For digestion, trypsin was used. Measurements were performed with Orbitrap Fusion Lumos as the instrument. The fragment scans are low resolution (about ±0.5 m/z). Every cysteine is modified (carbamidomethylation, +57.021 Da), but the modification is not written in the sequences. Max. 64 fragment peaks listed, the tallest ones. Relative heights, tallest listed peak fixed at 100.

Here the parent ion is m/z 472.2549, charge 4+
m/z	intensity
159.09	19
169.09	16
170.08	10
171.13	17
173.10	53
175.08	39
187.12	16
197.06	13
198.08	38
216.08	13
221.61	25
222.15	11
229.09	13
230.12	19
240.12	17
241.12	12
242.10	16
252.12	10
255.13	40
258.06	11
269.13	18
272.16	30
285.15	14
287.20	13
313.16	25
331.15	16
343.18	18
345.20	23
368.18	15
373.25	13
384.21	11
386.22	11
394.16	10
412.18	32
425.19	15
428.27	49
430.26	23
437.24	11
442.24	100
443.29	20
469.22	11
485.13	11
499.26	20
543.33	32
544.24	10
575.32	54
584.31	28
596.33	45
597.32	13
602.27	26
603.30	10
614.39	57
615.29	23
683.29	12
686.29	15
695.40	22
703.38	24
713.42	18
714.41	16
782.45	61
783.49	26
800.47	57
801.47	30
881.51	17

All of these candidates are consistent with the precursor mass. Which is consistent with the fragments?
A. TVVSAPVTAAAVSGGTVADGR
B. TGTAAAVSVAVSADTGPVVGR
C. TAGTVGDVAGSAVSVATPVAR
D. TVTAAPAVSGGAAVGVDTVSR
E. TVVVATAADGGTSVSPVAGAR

Pick C, TAGTVGDVAGSAVSVATPVAR. Matched b and y ion counts: 2 for A, 9 for B, 14 for C, 2 for D and 3 for E.

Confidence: 0.99
Fragment annotation:
- 175.08: y1
- 345.20: y3
- 442.24: y4
- 221.61: y4^2
- 543.33: y5
- 272.16: y5^2
- 614.39: y6
- 713.42: y7
- 800.47: y8
- 173.10: b2
- 230.12: b3
- 331.15: b4
- 430.26: b5
- 602.27: b7
- 229.09: y2-17
- 695.40: y7-18
- 881.51: y9-18
- 313.16: b4-18
- 412.18: b5-18
- 469.22: b6-18
- 683.29: b8-18
- 584.31: b7-18 or y13-18^2
- 443.29: y4 13C
- 544.24: y5 13C
- 603.30: b7 13C
- 615.29: y6 13C
- 801.47: y8 13C